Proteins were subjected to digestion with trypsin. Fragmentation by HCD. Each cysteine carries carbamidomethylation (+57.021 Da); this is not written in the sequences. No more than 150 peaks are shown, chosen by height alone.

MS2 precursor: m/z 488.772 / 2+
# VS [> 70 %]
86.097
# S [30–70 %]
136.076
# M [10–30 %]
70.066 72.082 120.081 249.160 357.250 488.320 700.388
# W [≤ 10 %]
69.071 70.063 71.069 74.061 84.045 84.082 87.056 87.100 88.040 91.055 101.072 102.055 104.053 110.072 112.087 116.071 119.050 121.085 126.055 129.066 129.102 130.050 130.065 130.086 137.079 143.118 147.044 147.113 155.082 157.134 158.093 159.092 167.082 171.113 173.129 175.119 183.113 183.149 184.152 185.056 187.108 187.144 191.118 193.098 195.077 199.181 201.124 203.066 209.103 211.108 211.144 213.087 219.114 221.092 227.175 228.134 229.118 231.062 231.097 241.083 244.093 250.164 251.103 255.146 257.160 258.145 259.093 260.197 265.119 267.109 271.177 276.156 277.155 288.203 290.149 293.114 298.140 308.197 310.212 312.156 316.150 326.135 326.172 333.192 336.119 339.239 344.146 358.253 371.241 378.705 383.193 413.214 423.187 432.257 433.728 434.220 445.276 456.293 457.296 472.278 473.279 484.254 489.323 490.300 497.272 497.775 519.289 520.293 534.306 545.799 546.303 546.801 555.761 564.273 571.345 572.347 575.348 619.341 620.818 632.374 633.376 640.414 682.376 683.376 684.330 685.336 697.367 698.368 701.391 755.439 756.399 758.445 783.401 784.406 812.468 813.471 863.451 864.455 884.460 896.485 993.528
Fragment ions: y1 at 147.113; y2 at 260.197; y3 at 357.250; y4 at 472.278; y5 at 571.345; y6 at 700.388; y7 at 863.451; b2 at 277.155; y1-H2O at 129.102; y1-NH3 at 130.086; y3-H2O at 339.239; y6-H2O at 682.376; a2 at 249.160; PI-CO internal at 183.149; EV-CO internal at 201.124; EV-H2O internal at 211.108; PI internal at 211.144; DP internal at 213.087; EV internal at 229.118; YE-CO internal at 265.119; YE internal at 293.114; VDP internal at 312.156; EVD-H2O internal at 326.135; DPI internal at 326.172; EVD internal at 344.146; imm P at 70.066; imm V at 72.082; imm E-H2O at 84.045; imm K-NH3 at 84.082; imm L/I at 86.097; imm D at 88.040; imm E at 102.055; imm Y at 136.076; imm P M+1 at 71.069; imm L/I M+1 at 87.100; imm Y M+1 at 137.079; PI-CO internal M+1 at 184.152; a2 M+1 at 250.164; y3 M+1 at 358.253; y4 M+1 at 473.279; y5 M+1 at 572.347; y6-H2O M+1 at 683.376; y6 M+1 at 701.391; y7 M+1 at 864.455
ID: LYEVDPIK
Certainty: 0.99
Chemical formula: C46H73N9O14 | Backbone bonds with an ion: 7 of 7 | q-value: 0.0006 | Observed mass: 975.529 Da | Order taken from the database: none